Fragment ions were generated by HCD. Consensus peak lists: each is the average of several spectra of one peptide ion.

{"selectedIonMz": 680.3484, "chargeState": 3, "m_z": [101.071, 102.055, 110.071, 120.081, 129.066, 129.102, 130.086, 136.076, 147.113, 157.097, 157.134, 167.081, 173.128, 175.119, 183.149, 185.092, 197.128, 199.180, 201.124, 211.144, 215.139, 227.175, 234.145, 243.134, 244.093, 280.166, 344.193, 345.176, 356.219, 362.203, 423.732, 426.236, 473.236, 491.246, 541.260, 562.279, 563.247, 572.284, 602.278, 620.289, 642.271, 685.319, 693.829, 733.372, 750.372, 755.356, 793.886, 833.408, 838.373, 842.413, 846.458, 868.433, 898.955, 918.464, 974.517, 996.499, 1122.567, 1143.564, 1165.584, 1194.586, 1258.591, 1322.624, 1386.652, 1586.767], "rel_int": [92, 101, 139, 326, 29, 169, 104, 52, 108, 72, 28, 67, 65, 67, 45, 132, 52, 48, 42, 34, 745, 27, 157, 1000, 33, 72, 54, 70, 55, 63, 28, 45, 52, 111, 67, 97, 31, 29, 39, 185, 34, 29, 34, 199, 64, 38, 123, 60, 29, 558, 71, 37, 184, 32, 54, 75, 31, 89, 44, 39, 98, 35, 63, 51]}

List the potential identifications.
{"LELPSLQDFGALLEEQSK plus a sodium ion in place of a proton (+21.982 Da), site not determined": "99%"}

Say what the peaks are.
{"immonium Q": 101.071, "immonium E": 102.055, "immonium F": 120.081, "int(GA)": 129.066, "y1-H2O": 129.102, "y1-NH3": 130.086, "y1": 147.113, "int(PS-CO)": 157.097, "int(PS-H2O)": 167.081, "int(SL-CO)": 173.128, "int(LP-CO)": 183.149, "int(PS)": 185.092, "int(LL-CO)": 199.180, "int(SL)": 201.124, "int(LP)": 211.144, "a2": 215.139, "int(LL)": 227.175, "y2": 234.145, "b2": 243.134, "y3-H2O": 344.193, "y3-NH3": 345.176, "b3": 356.219, "y3": 362.203, "y7++": 423.732, "int(PSLQ)": 426.236, "y4-H2O": 473.236, "y4": 491.246, "int(PSLQD[Cation:Na])": 563.247, "y5-H2O": 602.278, "y5": 620.289, "y12-NH3++": 685.319, "y12++": 693.829, "y6": 733.372, "y13++": 750.372, "y14++": 793.886, "y15-H2O++": 833.408, "y15++": 842.413, "y7": 846.458, "y16++": 898.955, "y9": 974.517, "y11": 1258.591, "y12": 1386.652, "y14": 1586.767}

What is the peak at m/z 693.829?
Assignment for m/z 693.829: y12++, i.e. the last 12 residues (QDFGALLEEQSK), charge 2+.

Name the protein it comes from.
Pyruvate dehydrogenase E1 component (aceE, P0AFG8), residues 474 to 491.

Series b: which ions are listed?
b2 and b3.

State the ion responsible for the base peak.
Assignment for m/z 243.134: b2, i.e. the first 2 residues (LE), charge 1+.